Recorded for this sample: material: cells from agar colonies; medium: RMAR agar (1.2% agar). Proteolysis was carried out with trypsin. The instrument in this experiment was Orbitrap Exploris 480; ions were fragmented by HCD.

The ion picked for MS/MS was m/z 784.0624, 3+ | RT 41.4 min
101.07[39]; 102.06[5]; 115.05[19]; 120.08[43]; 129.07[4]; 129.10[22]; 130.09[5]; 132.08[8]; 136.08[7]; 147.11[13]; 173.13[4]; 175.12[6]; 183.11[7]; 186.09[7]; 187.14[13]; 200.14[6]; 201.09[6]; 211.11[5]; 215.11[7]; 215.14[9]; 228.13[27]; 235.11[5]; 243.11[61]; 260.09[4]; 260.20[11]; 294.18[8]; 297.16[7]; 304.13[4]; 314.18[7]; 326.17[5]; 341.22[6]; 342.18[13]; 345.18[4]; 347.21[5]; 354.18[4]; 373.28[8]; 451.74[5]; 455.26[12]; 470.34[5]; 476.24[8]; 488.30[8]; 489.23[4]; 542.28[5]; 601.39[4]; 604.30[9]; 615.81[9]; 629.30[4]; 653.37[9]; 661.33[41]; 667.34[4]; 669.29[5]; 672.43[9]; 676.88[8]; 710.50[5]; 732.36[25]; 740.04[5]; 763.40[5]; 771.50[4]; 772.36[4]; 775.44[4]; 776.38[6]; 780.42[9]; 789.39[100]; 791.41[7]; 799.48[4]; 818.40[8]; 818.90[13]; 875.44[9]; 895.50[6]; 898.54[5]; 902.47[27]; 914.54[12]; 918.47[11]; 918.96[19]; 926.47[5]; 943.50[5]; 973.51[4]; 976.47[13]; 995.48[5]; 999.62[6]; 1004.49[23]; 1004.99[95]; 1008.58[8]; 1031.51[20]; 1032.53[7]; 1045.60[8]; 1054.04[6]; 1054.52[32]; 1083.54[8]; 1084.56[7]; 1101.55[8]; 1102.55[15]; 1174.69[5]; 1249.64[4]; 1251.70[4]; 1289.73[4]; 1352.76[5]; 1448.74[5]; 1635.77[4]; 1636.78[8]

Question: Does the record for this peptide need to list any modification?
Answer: No, none.

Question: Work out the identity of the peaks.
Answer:
175.12	y1 +R
347.21	y3 +TA
476.24	y4 +E
604.30	y5 +Q
661.33	y6 +G
732.36	y7 +A
789.39	y8 +G
902.47	y9 +I
451.74	y9(2+)
1031.51	y10 +E
1102.55	y11 +A
228.13	b2 +IN
341.22	b3 +L
455.26	b4 +N
667.34	b6 +PD
780.42	b7 +I
943.50	b8 +Y
1101.55	b10 +GT
772.36	y8-17
1084.56	y11-18
211.11	b2-17
763.40	b7-17
926.47	b8-17
1083.54	b10-18
200.14	a2
186.09	int GAG
326.17	int PDI
342.18	int NLN
489.23	int PDIY
101.07	imm(Q)
102.06	imm(E)
120.08	imm(F)
136.08	imm(Y)

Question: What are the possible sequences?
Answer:
* INLNPDIYGTFAEIGAGQETAR	confident, 99%

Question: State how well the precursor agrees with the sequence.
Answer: The expected m/z is 784.0606, making the error +2.2 ppm.

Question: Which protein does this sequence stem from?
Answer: Nicotinamide mononucleotide adenylyltransferase (Celly_2735, F0RAI9, Cellulophaga lytica), residues 24 to 45.